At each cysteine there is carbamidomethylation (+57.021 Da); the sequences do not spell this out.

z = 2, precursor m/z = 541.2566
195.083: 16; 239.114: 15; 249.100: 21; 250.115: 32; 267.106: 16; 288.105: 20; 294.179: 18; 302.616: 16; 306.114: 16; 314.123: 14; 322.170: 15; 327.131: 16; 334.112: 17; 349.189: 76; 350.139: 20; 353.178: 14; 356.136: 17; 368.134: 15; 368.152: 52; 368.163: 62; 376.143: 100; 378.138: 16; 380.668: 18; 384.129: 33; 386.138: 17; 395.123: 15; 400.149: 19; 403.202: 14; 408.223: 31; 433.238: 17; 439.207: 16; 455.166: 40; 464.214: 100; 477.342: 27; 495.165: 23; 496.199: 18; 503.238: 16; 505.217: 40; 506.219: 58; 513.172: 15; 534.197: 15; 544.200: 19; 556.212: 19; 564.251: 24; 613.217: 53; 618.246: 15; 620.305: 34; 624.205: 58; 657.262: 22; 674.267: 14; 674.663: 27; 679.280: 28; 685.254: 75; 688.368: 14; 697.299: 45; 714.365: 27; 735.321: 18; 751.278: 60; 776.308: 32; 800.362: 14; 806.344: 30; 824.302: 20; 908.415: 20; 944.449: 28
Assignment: HTEHMDALK
Chance of being right: 98%
Formula: C45H72N14O15S
Error: -3.3 ppm
Share of listed intensity explained: 26%
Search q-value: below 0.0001
Source protein: Apolipoprotein A-Ib (apoa1b, A0A8C9ZIM2)
Position in protein: 148-156
Stretches of unproven order: M5-D6, A7-K9
Peaks accounted for:
714.37 → y6
944.45 → y8
239.11 → b2
368.15 → b3
505.22 → b4
751.28 → b6
376.14 → b6^2
464.21 → y8-17^2
350.14 → b3-18
618.25 → b5-18
513.17 → EHMD internal

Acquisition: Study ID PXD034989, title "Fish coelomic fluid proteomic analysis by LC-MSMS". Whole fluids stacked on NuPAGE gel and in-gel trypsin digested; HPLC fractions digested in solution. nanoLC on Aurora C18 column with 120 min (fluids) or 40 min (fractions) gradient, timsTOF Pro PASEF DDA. Digestion was done with trypsin. The spectra were recorded on timsTOF Pro.